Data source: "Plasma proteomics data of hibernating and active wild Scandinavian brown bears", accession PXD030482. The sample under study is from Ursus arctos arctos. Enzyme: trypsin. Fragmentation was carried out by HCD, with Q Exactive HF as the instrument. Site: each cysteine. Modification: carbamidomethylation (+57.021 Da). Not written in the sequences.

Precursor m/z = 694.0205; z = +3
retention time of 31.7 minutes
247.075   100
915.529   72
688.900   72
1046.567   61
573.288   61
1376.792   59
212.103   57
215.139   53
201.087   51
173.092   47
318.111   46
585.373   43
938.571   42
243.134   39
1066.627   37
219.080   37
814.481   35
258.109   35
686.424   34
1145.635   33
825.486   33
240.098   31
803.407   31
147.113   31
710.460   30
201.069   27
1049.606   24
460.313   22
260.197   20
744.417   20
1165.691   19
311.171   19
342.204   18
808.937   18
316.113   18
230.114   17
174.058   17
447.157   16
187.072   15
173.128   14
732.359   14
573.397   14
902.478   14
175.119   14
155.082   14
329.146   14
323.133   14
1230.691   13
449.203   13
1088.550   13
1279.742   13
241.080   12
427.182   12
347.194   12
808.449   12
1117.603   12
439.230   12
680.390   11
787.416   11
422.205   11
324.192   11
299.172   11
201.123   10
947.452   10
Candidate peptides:
1. MDAEQEPNVQLDHLSLLK | 0.99
Modified residues: none; Elemental formula: C89H146N24O31S; Matched intensity: 42%; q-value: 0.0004; Neutral mass: 2079.040 Da
Assigned peaks:
147.113 y1
219.080 a2
247.075 b2
260.197 y2
311.171 internal PNV
316.113 internal DAE
318.111 b3
329.146 internal AEQ
439.230 internal PNVQ
447.157 b4
460.313 y4
573.397 y5
680.390 y12-NH3++
688.900 y12++
710.460 y6
744.417 y13-H2O++
808.449 y7-NH3
808.937 y14-NH3++
825.486 y7
938.571 y8
1049.606 y9-NH3
1066.627 y9
1165.691 y10
1279.742 y11
1376.792 y12